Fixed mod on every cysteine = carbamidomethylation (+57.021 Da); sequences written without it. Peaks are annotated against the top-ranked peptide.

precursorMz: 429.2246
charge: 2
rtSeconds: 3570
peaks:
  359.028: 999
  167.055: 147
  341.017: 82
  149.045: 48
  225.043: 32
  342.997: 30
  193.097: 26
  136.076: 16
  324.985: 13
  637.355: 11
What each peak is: y5+ at 637.355, a2+ at 193.097, imm Y at 136.076
Candidates:
- GYELTFK [tentative]

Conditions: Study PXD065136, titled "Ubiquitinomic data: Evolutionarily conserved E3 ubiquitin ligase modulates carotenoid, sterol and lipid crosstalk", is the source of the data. The biological source of the sample is Phaffia rhodozyma. The sample: strain: CBS 6938; genotype: wild type; material: cells; time: 12 h culture; extract: K-ε-GG ubiquitin remnant peptide enrichment. The digestion used trypsin. How were the spectra acquired? On Q Exactive HF-X, using HCD.